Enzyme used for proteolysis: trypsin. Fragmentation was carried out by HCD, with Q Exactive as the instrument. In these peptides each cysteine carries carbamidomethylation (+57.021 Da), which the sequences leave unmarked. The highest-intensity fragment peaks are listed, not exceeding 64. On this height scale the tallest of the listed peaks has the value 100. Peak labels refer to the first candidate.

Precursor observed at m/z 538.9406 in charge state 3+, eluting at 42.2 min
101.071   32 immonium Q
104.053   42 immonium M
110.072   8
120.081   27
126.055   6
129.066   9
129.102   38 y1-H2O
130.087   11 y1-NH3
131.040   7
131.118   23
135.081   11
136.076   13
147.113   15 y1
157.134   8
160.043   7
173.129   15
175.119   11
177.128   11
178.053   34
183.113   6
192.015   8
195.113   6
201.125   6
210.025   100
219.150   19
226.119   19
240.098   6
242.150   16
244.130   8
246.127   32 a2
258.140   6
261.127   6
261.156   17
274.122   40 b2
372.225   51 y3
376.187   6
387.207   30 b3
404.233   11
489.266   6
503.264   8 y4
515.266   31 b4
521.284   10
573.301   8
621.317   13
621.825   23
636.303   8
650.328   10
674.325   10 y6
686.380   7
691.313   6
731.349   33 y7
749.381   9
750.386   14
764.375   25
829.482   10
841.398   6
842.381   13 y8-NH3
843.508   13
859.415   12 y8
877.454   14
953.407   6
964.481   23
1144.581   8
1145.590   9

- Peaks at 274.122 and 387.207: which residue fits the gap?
  Gap of 113.085 observed, consistent with residue mass 113.084 for leucine or isoleucine (L/I).

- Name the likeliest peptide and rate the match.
  1. CLLQIQQGGNMPQK	99%
Likely interfering peptide: ISLNEAQFR, 2+, precursor 539.29. Ions: 175.119 y1, 201.125 b2, 521.284 y4, 650.328 y5, 764.375 y6, 877.454 y7, 964.481 y8